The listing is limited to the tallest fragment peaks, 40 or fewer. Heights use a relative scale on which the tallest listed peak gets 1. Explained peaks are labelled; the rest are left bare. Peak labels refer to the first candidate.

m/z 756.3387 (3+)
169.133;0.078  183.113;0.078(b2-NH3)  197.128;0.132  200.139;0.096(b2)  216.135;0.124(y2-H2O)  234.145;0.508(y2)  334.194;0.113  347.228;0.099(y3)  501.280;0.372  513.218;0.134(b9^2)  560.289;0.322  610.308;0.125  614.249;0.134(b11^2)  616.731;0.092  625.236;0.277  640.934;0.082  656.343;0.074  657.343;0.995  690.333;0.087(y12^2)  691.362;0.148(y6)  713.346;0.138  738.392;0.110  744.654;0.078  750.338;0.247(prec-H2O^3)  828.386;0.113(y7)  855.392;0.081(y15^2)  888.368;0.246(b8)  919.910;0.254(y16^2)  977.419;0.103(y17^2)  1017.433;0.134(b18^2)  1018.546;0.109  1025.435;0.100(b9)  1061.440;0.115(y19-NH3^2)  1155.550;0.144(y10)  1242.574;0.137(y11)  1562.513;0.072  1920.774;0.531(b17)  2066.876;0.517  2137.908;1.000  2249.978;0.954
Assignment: KANDESNEHSDVIDSQELSK plus a sodium ion in place of a proton (+21.982 Da), site not determined
Confidence: 90%
Protein: Osteopontin (SPP1, P10451)
Protein's organism: Homo sapiens

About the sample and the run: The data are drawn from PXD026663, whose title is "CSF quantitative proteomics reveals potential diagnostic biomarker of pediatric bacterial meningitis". Sample from Homo sapiens. Sample conditions: material: cerebrospinal fluid. The proteins had been digested by trypsin. These spectra were measured on Q Exactive. Charge deconvolution was applied to those fragments whose charge was readable.